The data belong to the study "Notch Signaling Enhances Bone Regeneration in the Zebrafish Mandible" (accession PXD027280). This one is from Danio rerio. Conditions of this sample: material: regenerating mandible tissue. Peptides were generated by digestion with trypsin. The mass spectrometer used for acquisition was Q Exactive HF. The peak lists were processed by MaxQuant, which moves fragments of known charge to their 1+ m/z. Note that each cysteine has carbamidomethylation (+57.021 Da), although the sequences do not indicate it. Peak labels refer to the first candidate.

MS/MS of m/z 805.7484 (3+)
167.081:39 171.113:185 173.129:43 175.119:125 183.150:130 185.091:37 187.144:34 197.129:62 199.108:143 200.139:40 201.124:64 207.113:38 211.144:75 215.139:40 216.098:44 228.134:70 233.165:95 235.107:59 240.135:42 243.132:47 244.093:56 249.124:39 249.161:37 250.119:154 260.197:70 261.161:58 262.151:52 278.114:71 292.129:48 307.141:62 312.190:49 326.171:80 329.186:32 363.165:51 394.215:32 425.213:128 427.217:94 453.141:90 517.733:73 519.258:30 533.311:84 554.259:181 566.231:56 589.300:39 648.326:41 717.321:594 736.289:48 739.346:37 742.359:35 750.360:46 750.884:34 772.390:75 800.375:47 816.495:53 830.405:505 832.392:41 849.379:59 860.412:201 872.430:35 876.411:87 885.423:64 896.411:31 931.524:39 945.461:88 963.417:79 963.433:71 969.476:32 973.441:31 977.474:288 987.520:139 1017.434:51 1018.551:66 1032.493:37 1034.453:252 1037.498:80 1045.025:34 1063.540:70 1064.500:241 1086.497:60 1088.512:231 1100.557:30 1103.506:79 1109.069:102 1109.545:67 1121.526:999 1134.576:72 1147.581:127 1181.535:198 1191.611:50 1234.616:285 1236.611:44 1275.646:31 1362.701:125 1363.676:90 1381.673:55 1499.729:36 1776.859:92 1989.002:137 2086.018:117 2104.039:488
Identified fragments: {"171.11": "a2", "187.14": "y3 2+", "199.11": "b2", "260.20": "y2", "312.19": "b3", "326.17": "PID internal", "427.22": "b4", "533.31": "y4", "800.38": "b14 2+", "816.50": "y7", "876.41": "b16-H2O 2+", "885.42": "b16 2+", "931.52": "y8", "945.46": "y16 2+", "1018.55": "y9", "1100.56": "y19-NH3 2+", "1109.07": "y19 2+", "1147.58": "y10", "1275.65": "y11", "1362.70": "y12", "1499.73": "y13", "1776.86": "y15", "1989.00": "y17", "2086.02": "y18-H2O", "2104.04": "y18"}
Proposed peptides:
1) TPIDVINYHSQESDGLICLLK, 99%
Mods: only the fixed ones
Monoisotopic mass: 2414.2152 Da
Precursor mass error: +3.4 ppm
Share of listed intensity explained: 24%
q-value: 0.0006
Protein match: Tyrosine-protein kinase (syk, A0A8M2B201)
Position in protein: 79-99
Precursor neutral mass: 2414.223 Da
Residues whose order the peaks leave open: T1-P2, N7-Y8, G15-L16, L20-K21